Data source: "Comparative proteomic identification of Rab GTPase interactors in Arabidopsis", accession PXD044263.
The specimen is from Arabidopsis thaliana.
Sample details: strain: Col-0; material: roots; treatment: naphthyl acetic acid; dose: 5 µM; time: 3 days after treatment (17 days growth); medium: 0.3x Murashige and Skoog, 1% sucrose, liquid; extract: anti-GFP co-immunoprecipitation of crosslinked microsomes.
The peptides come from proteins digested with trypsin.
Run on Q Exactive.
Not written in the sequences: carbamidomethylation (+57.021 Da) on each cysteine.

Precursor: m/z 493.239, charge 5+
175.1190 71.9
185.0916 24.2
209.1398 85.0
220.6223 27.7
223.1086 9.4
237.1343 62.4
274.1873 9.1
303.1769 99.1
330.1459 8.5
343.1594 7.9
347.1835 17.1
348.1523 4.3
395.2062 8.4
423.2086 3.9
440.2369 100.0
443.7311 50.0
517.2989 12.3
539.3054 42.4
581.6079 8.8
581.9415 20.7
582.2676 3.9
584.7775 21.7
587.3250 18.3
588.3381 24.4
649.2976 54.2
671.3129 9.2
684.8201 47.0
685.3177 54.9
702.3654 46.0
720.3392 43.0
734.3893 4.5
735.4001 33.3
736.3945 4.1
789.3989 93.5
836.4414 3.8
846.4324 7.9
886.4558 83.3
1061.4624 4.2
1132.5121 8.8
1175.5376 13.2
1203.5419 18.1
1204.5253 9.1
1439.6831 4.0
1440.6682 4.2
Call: HVQQFERDQEAAHPSYVHGAR
Assignment confidence: 99%
Competing matches: -
Modifications: none
Molecular formula: C106H156N36O33
Theoretical neutral mass: 2461.1636 Da
Cleavages seen: 12 of 20
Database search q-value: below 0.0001
Peak labels:
* 175.1190 = y1
* 303.1769 = y3
* 440.2369 = y4
* 220.6223 = y4^2+
* 539.3054 = y5
* 702.3654 = y6
* 789.3989 = y7
* 395.2062 = y7^2+
* 886.4558 = y8
* 443.7311 = y8^2+
* 237.1343 = b2
* 584.7775 = b9^2+
* 649.2976 = b10^2+
* 684.8201 = b11^2+
* 1439.6831 = b12
* 720.3392 = b12^2+
* 423.2086 = y4-NH3
* 347.1835 = b3-H2O
* 209.1398 = a2
* 185.0916 = int. PS
* 685.3177 = b11^2+ 13C